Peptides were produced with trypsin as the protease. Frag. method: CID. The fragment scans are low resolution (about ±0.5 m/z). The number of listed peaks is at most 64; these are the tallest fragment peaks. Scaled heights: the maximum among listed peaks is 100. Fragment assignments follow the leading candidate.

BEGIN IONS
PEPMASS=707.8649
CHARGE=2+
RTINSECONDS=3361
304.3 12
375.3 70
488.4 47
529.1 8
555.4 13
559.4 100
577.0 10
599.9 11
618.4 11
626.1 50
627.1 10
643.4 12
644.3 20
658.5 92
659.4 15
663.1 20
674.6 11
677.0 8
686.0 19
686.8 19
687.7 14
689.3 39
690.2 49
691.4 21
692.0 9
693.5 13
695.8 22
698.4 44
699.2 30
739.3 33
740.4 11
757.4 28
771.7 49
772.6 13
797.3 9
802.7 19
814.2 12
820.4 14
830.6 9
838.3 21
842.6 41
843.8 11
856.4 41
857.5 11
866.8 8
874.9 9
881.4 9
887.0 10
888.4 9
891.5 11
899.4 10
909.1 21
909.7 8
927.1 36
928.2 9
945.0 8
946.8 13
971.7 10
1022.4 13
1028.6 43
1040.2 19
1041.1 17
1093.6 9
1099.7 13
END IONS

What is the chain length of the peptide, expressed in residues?
Number of residues: 14.

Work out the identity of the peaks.
y(2): 304.3
y(3): 375.3
y(4): 488.4
y(5): 559.4
y(13) 2+: 643.4
b(7): 644.3
y(6): 658.5
y(6) 13C: 659.4
b(8): 757.4
y(7): 771.7
y(7) 13C: 772.6
y(8): 842.6
y(8) 13C: 843.8
b(9): 856.4
b(9) 13C: 857.5
b(10)-H2O: 909.7
y(9): 971.7
y(10): 1028.6
b(12)-H2O: 1093.6
y(11): 1099.7

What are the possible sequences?
EGEAGEAIVAIAER
Match confidence: 99%
Could also be: none found

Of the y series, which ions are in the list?
y2, y3, y4, y5, y6, y7, y8, y9, y10, y11 and y13.

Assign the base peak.
The peak at m/z 559.4 is assigned to y(5), which represents the last 5 residues (AIAER), charge 1+.